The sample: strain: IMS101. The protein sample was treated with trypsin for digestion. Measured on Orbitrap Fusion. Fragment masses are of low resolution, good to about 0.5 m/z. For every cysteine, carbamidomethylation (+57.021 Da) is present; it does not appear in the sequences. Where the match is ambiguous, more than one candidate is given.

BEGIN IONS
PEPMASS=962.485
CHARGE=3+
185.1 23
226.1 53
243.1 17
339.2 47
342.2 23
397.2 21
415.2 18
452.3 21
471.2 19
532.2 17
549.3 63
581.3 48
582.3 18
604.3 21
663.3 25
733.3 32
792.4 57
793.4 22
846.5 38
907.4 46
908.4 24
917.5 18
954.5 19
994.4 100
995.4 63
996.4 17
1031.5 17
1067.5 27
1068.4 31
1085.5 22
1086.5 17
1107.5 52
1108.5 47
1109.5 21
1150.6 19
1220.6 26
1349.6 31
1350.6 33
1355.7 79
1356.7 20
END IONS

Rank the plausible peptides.
  IVEEPTSESIPQLIEILSDENPNYR, high, 98%

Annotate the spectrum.
y8 = 994.4; y4 = 549.3; y8 13C = 995.4; y6 = 792.4; y9 = 1107.5; y7 = 907.4; y11 = 1349.6; b10-H2O = 1067.5; y10 = 1220.6; y5 = 663.3; y7 13C = 908.4; b3 = 342.2; a2 = 185.1; b10 = 1085.5; y6 13C = 793.4; y3 = 452.3; y6^2+ = 397.2; y20-H2O^2+ = 1150.6; b4 = 471.2; b9-H2O = 954.5; b10 13C = 1086.5; y4-NH3 = 532.2

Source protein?
PBS lyase HEAT-like repeat (Tery_0980, Q117G3), residues 25 to 49.

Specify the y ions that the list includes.
y3, y4, y5, y6, y7, y8, y9, y10 and y11.

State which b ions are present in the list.
b3, b4 and b10.

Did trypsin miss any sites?
No.